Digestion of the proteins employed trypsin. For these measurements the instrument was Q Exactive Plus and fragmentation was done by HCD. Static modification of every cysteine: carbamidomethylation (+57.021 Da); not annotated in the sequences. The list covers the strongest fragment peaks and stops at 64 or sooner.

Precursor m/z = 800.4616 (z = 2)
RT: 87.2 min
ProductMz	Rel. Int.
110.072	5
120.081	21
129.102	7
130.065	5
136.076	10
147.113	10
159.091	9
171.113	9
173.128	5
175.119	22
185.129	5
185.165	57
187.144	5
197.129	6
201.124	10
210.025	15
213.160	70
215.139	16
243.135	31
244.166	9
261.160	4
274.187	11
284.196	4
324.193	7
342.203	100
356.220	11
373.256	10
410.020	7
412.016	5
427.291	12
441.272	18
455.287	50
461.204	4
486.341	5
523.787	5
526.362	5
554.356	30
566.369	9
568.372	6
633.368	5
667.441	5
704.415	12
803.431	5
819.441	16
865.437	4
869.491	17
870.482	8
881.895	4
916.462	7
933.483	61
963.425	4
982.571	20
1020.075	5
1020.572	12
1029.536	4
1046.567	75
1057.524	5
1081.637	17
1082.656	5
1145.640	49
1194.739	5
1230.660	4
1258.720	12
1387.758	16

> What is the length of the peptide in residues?
A total of 14 residues.

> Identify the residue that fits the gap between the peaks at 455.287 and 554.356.
With a residue mass of 99.068, valine (V) matches the gap of 99.069.

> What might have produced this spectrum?
#1 VIEIVLNDAM[Oxidation]IVVR, 0.99

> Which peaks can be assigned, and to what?
y1 at 175.119; a2 at 185.165; b2 at 213.160; internal IE-CO at 215.139; internal IE at 243.135; y2 at 274.187; b3-H2O at 324.193; b3 at 342.203; internal IEI at 356.220; y3 at 373.256; a4 at 427.291; b4 at 455.287; y4 at 486.341; y9++ at 523.787; a5 at 526.362; b5 at 554.356; b6 at 667.441; y6 at 704.415; y7 at 819.441; y8-CH4SO at 869.491; y8-NH3 at 916.462; y8 at 933.483; y9-CH4SO at 982.571; y9-NH3 at 1029.536; y9 at 1046.567; y10-CH4SO at 1081.637; y10 at 1145.640; y11 at 1258.720; y12 at 1387.758

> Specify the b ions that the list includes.
b2, b3, b4, b5 and b6.

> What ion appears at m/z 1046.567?
m/z 1046.567 represents y9, namely the last 9 residues (LNDAMIVVR), charge 1+.

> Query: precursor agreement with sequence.
Since the calculated m/z is 800.4606, the error works out to +1.3 ppm.

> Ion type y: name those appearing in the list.
y1, y2, y3, y4, y6, y7, y8, y9, y10, y11 and y12.